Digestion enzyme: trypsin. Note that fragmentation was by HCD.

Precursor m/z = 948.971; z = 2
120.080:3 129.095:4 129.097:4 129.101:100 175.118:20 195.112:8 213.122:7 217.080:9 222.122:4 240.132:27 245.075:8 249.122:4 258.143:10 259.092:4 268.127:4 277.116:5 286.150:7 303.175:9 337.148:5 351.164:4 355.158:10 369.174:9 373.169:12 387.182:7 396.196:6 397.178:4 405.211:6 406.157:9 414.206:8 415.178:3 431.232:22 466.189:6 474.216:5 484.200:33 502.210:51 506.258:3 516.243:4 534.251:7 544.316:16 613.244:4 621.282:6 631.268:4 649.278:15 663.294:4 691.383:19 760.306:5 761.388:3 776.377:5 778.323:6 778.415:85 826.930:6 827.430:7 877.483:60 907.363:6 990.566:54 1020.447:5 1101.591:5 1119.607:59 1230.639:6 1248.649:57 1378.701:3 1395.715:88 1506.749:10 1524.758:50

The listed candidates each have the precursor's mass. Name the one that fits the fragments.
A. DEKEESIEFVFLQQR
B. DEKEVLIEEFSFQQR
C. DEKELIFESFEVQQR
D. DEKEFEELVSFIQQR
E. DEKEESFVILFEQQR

Candidate D.

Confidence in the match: 0.99
Assigned peaks: y11 at 1395.715, y6 at 778.415, y7 at 877.483, y9 at 1119.607, y10 at 1248.649, y8 at 990.566, b4 at 502.210, y12 at 1524.758, b4-H2O at 484.200, internal-EK-H2O at 240.132, y3 at 431.232, y1 at 175.118, y5 at 691.383, y4 at 544.316, b5 at 649.278, b3 at 373.169, b3-H2O at 355.158, internal-EK at 258.143, y12-H2O at 1506.749, a2 at 217.080, internal-EKE-H2O at 369.174, internal-EFE at 406.157, y2 at 303.175, b2 at 245.075, y3-NH3 at 414.206, y13 2+ isotope at 827.430, internal-EKEF at 534.251, y2-NH3 at 286.150, internal-EKE at 387.182, internal-KEF at 405.211, y10-H2O at 1230.639, y13 2+ at 826.930, b6 at 778.323, b7 at 907.363, a5 at 621.282, internal-EF at 277.116, a4 at 474.216, y9-H2O at 1101.591, b6-H2O at 760.306, b8 at 1020.447, b5-H2O at 631.268, internal-EE at 259.092, internal-EF-CO at 249.122, y6-NH3 at 761.388, immonium F at 120.080, y11-NH3 at 1378.701